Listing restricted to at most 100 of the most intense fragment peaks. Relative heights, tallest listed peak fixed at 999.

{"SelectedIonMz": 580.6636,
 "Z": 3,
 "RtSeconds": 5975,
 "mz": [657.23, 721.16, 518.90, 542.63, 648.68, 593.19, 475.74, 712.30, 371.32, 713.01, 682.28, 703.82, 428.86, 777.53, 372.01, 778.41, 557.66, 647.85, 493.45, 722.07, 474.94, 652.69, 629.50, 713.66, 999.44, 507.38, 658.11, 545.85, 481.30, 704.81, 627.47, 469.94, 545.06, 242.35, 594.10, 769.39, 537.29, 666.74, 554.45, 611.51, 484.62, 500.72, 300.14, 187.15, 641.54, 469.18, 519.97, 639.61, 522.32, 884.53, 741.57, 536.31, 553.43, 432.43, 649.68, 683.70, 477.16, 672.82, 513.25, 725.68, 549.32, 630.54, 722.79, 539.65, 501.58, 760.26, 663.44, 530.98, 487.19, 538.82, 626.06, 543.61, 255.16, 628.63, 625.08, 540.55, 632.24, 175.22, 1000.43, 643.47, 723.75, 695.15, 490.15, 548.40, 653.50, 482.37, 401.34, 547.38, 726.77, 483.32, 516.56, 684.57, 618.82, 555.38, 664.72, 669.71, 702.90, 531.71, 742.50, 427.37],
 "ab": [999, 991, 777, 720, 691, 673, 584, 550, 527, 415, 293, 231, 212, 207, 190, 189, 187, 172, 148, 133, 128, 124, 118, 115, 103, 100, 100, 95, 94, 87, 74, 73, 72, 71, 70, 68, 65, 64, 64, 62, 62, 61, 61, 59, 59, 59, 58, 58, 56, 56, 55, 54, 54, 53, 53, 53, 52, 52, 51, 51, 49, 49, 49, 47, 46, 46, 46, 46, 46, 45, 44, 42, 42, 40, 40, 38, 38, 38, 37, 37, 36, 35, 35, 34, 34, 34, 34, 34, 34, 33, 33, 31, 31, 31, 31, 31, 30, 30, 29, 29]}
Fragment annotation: 175.22 -> y1, 187.15 -> b2, 300.14 -> b3, 371.32 -> y6(2+), 401.34 -> y3, 428.86 -> y7(2+), 481.30 -> y12(3+), 493.45 -> y8(2+), 518.90 -> y13(3+), 542.63 -> y14(3+), 557.66 -> y9(2+) or y4, 593.19 -> y10(2+), 647.85 -> y11-H2O(2+), 657.23 -> y11(2+), 721.16 -> y12(2+), 741.57 -> y6, 742.50 -> y6 isotope, 777.53 -> y13(2+), 884.53 -> b8, 999.44 -> b9, 1000.43 -> b9 isotope
Proposed peptide: DALQQAKEDLARLLR
Est. probability: 0.99
Monoisotopic mass: 1738.9690 Da
Precursor mass error: -0.0 ppm
Backbone bonds with an ion: 10 of 14
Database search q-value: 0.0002
Taxon: Homo sapiens
Precursor neutral mass: 1738.969 Da

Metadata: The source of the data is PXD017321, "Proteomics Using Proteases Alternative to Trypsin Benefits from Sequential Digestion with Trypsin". Biological source: Schizosaccharomyces pombe OY26. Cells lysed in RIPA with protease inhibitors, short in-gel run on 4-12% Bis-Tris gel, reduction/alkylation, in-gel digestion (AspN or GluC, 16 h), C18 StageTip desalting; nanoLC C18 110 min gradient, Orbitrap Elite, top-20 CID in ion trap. Conditions of this sample: strain: oy26; material: whole cell lysate; extract: in-gel digest with AspN. Digest: Asp-N. Peptides were fragmented with CID and the spectra were recorded on LTQ Orbitrap Elite. Fragments were measured at unit resolution, so match them within 0.5 m/z.